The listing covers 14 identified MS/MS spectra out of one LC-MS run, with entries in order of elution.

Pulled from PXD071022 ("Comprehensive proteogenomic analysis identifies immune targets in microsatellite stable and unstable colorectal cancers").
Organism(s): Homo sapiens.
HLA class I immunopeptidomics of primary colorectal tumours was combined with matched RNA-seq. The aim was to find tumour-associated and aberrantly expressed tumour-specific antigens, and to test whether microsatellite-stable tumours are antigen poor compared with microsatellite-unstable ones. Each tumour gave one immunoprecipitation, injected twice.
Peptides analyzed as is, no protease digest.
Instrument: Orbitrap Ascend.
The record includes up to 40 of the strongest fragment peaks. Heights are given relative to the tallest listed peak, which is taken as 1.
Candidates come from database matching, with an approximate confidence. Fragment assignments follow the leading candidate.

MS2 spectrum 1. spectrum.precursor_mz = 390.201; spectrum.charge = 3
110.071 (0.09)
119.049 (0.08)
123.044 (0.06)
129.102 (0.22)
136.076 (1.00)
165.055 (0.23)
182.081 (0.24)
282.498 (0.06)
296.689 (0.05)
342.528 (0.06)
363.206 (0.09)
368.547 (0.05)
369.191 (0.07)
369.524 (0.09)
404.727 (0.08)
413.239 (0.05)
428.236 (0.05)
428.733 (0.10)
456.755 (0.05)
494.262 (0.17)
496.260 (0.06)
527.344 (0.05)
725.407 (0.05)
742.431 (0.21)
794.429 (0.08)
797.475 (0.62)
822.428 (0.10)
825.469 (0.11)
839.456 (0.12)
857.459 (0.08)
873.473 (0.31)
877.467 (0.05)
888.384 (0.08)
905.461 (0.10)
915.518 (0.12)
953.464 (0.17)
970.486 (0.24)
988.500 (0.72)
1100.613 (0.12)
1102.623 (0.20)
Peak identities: 182.081 = y1; 527.344 = b4; 742.431 = b6; 873.473 = b7; 494.262 = b8++; 725.407 = b6-NH3; 363.206 = b6-NH3++; 428.236 = b7-H2O++; 970.486 = b8-NH3; 136.076 = Y immonium
Likeliest peptide: RKNKTNMNY - almost certain
Share of listed intensity explained: 37%
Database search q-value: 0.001
Measured neutral mass: 1167.581 Da

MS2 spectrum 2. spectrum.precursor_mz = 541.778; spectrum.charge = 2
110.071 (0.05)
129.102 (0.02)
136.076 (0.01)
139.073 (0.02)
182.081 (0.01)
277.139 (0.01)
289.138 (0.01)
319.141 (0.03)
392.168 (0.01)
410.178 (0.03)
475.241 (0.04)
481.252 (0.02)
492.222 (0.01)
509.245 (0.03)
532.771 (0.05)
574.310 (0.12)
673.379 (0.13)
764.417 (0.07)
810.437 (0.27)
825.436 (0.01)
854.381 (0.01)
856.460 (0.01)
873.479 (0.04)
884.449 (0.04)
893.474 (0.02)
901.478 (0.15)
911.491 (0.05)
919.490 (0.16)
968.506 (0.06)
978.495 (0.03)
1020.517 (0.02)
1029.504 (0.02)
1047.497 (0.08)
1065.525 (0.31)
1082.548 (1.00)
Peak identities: 182.081 = y1; 319.141 = y2; 475.241 = y3; 574.310 = y4; 673.379 = y5; 810.437 = y6; 911.491 = y7; 968.506 = y8; 410.178 = b4; 509.245 = b5; 764.417 = b7; 901.478 = b8; 893.474 = y7-H2O; 392.168 = b4-H2O; 492.222 = b5-NH3; 884.449 = b8-NH3; 481.252 = a5; 873.479 = a8; 532.771 = precursor-H2O++; 1082.548 = precursor; 110.071 = H immonium; 136.076 = Y immonium
Likeliest peptide: NGTHVVRHY - almost certain
Share of listed intensity explained: 76%
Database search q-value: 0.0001
Measured neutral mass: 1081.541 Da

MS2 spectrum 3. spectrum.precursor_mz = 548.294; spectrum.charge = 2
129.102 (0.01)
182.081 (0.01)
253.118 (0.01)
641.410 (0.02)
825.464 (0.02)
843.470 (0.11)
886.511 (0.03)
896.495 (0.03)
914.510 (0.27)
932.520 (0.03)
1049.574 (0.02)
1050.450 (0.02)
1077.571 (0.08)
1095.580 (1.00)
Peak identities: 182.081 = y1; 253.118 = y2; 641.410 = b5; 843.470 = b7; 914.510 = b8; 825.464 = b7-H2O; 896.495 = b8-H2O; 886.511 = a8; 1095.580 = precursor
Likeliest peptide: RKIKDSDAY - highly likely
Share of listed intensity explained: 90%
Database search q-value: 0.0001
Measured neutral mass: 1094.573 Da

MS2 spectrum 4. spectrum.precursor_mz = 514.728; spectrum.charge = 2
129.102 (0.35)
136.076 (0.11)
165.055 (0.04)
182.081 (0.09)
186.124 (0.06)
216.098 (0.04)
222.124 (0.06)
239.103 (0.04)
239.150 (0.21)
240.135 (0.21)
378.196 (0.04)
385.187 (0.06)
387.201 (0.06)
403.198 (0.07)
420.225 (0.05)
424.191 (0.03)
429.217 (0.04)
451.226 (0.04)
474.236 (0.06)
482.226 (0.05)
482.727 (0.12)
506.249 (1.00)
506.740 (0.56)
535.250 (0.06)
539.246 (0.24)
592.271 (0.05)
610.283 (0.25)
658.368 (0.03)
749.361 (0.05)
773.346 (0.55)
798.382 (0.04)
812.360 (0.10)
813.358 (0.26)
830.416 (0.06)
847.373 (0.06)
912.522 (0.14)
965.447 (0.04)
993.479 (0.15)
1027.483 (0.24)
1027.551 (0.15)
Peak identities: 182.081 = y1; 813.358 = y7; 216.098 = b2; 429.217 = b4; 847.373 = b8; 424.191 = b8++; 749.361 = y7-CH4SO; 482.727 = precursor-CH4SO++; 136.076 = Y immonium
Likeliest peptide: SQGRPSSM[Oxidation]Y - highly likely
Share of listed intensity explained: 14%
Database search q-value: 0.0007
Measured neutral mass: 1027.441 Da
Further peaks fit a co-eluting peptide: QKYAGKDGY, charge 2, m/z 515.25; its peaks: 239.103 = y2; 420.225 = b3; 482.226 = y4; 539.246 = y5; 610.283 = y6; 773.346 = y7

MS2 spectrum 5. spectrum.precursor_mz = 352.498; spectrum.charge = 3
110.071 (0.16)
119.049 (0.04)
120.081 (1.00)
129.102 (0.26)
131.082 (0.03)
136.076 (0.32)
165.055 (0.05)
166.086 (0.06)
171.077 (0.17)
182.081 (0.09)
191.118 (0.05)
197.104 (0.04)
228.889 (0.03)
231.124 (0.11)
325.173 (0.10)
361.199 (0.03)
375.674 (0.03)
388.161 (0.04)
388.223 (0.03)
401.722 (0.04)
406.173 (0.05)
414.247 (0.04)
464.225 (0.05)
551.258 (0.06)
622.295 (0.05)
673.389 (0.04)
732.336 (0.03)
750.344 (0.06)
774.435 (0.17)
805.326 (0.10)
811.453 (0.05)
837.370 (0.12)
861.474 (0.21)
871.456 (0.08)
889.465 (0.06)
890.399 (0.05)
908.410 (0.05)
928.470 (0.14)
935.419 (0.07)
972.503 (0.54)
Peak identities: 182.081 = y1; 406.173 = y3; 750.344 = y6; 375.674 = y6++; 837.370 = y7; 908.410 = y8; 388.161 = y3-H2O; 732.336 = y6-H2O; 890.399 = y8-H2O; 191.118 = a2; 110.071 = H immonium; 120.081 = F immonium; 136.076 = Y immonium
Likeliest peptide: FASSEKHSY - almost certain
Share of listed intensity explained: 44%
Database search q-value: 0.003
Measured neutral mass: 1054.472 Da

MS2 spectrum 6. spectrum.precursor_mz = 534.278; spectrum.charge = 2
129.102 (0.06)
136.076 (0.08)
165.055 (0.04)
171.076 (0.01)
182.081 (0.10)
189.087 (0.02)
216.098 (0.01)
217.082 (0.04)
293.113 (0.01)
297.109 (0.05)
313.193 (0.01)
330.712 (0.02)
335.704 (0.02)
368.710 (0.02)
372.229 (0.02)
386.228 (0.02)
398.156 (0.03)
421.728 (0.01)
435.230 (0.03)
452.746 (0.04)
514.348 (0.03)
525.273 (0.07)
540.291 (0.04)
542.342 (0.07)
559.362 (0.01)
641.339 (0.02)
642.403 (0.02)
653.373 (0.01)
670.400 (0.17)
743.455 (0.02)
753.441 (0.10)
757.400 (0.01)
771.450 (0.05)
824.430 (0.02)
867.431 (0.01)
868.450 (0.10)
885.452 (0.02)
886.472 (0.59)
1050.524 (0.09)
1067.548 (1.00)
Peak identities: 182.081 = y1; 297.109 = y2; 398.156 = y3; 542.342 = b5; 670.400 = b6; 335.704 = b6++; 771.450 = b7; 386.228 = b7++; 886.472 = b8; 653.373 = b6-NH3; 753.441 = b7-H2O; 435.230 = b8-NH3++; 514.348 = a5; 642.403 = a6; 743.455 = a7; 525.273 = precursor-H2O++; 1067.548 = precursor; 189.087 = int(TD-CO); 217.082 = int(TD); 136.076 = Y immonium
Likeliest peptide: RKSGLQTDY - almost certain
Share of listed intensity explained: 81%
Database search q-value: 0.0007
Measured neutral mass: 1066.541 Da

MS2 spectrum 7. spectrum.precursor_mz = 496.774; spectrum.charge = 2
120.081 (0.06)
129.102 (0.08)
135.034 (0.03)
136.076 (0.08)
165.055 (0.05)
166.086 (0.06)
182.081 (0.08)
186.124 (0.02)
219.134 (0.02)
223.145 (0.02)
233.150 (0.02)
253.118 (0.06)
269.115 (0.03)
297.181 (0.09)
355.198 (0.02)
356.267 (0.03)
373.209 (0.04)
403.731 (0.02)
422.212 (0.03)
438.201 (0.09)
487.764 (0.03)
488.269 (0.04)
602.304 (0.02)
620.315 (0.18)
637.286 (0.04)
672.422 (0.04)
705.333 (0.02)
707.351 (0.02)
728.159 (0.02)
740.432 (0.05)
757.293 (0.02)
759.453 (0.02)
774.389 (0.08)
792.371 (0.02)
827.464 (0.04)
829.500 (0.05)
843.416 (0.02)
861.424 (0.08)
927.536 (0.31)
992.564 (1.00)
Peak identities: 166.086 = y1; 253.118 = y2; 637.286 = y6; 356.267 = b3; 740.432 = b7; 827.464 = b8; 120.081 = F immonium
Likeliest peptide: KKVPSEASF - highly likely
Share of listed intensity explained: 12%
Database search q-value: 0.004
Measured neutral mass: 991.533 Da

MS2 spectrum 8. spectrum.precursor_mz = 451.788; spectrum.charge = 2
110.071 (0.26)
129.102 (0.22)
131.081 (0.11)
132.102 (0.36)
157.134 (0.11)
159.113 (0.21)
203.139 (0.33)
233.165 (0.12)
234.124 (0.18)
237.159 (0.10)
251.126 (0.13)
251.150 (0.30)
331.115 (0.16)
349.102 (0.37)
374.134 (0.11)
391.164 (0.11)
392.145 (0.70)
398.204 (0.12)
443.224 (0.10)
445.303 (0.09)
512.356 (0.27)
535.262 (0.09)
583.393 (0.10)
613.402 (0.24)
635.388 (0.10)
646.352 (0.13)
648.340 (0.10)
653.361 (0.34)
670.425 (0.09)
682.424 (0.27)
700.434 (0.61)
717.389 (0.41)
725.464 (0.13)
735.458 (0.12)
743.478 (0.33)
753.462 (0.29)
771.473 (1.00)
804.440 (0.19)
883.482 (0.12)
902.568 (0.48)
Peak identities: 132.102 = y1; 203.139 = y2; 512.356 = b5; 613.402 = b6; 700.434 = b7; 771.473 = b8; 682.424 = b7-H2O; 753.462 = b8-H2O; 743.478 = a8; 902.568 = precursor
Likeliest peptide: KKAALTSAL - almost certain
Share of listed intensity explained: 43%
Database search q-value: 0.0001
Measured neutral mass: 901.561 Da

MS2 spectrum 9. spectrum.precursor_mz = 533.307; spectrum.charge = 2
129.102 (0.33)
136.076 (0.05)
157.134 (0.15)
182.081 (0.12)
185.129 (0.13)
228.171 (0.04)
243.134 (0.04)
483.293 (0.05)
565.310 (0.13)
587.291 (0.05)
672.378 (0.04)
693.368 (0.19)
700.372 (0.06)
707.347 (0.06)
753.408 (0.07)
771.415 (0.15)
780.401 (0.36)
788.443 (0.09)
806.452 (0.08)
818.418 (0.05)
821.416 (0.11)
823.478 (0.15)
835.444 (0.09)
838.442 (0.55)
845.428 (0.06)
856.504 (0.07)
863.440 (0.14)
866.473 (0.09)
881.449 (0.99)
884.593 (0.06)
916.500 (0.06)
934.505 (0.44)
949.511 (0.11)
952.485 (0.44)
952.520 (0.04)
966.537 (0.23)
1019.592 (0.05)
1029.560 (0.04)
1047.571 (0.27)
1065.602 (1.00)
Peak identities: 838.442 = y7; 966.537 = y8; 228.171 = b2; 806.452 = b7; 934.505 = b8; 243.134 = y2-NH3; 821.416 = y7-NH3; 949.511 = y8-NH3; 788.443 = b7-H2O; 916.500 = b8-H2O; 1065.602 = precursor
Likeliest peptide: VKFRSSTQL - almost certain
Share of listed intensity explained: 38%
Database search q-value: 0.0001
Measured neutral mass: 1064.599 Da
Further peaks fit a co-eluting peptide: IATSQNRIY, charge 2, m/z 533.29; its peaks: 182.081 = y1; 185.129 = b2; 565.310 = y4; 693.368 = y5; 771.415 = b7; 780.401 = y6; 881.449 = y7; 952.485 = y8

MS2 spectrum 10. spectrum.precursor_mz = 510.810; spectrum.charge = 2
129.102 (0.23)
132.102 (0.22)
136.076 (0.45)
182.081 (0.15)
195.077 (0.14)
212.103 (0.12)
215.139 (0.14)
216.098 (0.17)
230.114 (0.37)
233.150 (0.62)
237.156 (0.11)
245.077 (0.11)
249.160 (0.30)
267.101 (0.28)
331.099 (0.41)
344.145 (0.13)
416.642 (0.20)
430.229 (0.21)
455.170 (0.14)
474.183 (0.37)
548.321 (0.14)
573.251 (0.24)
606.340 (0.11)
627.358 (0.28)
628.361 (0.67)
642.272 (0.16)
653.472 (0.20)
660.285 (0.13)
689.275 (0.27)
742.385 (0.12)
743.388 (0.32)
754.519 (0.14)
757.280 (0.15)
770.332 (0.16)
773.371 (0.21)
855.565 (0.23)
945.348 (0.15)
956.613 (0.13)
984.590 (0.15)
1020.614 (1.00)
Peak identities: 267.101 = y2; 653.472 = b6; 754.519 = b7; 855.565 = b8; 1020.614 = precursor
Likeliest peptide: KKIGLLTTM[Oxidation] - highly likely
Share of listed intensity explained: 19%
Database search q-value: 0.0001
Measured neutral mass: 1019.605 Da

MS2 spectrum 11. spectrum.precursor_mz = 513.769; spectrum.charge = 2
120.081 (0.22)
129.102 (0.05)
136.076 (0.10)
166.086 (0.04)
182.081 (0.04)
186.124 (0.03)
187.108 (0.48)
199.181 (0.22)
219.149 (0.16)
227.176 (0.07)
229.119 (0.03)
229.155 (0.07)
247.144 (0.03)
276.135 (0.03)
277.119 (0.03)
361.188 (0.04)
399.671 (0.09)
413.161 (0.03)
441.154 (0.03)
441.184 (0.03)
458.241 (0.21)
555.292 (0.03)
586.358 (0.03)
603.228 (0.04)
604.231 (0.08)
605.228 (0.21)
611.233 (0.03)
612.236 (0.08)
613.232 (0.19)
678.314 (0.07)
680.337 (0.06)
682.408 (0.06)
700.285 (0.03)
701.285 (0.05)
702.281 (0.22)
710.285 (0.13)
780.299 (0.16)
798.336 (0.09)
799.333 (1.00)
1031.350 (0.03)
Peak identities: 166.086 = y1; 441.184 = y3; 186.124 = b2; 586.358 = b6; 276.135 = y2-H2O; 277.119 = y2-NH3; 120.081 = F immonium
Likeliest peptide: GKVTSIM[Oxidation]QF - highly likely
Share of listed intensity explained: 9%
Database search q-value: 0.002
Measured neutral mass: 1025.523 Da

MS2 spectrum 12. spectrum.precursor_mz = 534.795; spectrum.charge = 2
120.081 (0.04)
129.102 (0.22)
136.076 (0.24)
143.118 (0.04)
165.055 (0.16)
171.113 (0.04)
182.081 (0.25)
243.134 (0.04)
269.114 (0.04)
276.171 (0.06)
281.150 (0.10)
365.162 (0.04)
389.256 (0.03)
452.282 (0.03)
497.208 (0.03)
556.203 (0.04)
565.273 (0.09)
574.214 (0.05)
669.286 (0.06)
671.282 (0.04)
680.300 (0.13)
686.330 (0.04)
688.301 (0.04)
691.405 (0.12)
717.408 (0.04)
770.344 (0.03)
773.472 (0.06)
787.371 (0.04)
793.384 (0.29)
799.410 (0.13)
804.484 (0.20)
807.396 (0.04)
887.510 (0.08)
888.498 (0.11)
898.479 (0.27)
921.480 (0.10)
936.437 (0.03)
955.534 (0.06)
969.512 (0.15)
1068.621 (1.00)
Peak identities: 182.081 = y1; 686.330 = y5; 799.410 = y6; 898.479 = y7; 969.512 = y8; 171.113 = b2; 773.472 = b7; 887.510 = b8; 143.118 = a2; 136.076 = Y immonium
Likeliest peptide: VAVLRAYNY - almost certain
Share of listed intensity explained: 28%
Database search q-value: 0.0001
Measured neutral mass: 1067.575 Da

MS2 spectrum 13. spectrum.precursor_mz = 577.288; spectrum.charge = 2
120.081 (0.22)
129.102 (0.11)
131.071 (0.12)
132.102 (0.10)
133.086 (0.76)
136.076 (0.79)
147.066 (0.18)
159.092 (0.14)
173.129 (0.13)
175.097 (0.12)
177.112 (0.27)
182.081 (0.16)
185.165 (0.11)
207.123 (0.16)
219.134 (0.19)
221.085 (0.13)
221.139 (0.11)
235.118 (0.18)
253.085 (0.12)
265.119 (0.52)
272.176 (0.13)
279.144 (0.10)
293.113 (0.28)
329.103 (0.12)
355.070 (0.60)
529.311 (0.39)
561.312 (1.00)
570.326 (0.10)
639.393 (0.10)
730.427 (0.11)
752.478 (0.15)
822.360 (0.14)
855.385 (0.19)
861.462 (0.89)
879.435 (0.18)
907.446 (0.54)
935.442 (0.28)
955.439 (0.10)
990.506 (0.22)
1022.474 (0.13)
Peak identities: 132.102 = y1; 219.134 = y2; 730.427 = y6; 861.462 = y7; 990.506 = y8; 293.113 = b2; 822.360 = b6; 935.442 = b7; 1022.474 = b8; 265.119 = a2; 907.446 = a7; 136.076 = Y immonium
Likeliest peptide: YEMQRNLSL - almost certain
Share of listed intensity explained: 40%
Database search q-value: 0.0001
Measured neutral mass: 1152.561 Da

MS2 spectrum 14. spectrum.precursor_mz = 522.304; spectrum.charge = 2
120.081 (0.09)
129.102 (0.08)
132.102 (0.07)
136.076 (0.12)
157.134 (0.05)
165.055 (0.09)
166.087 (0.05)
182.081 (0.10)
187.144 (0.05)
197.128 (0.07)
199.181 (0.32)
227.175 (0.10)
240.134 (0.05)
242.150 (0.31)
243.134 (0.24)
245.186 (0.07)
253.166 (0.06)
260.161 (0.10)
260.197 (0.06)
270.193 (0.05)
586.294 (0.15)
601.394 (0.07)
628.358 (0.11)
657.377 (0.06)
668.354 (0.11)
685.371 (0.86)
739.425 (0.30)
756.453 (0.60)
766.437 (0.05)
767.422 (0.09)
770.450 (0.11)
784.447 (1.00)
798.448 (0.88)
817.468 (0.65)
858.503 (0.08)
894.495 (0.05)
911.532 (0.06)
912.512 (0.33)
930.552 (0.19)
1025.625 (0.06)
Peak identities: 132.102 = y1; 260.161 = y2; 270.193 = b2; 628.358 = b5; 685.371 = b6; 784.447 = b7; 912.512 = b8; 242.150 = y2-H2O; 243.134 = y2-NH3; 253.166 = b2-NH3; 668.354 = b6-NH3; 766.437 = b7-H2O; 767.422 = b7-NH3; 894.495 = b8-H2O; 756.453 = a7; 120.081 = F immonium
Likeliest peptide: LRFPNGVQL - almost certain
Share of listed intensity explained: 52%
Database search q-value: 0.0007
Measured neutral mass: 1042.593 Da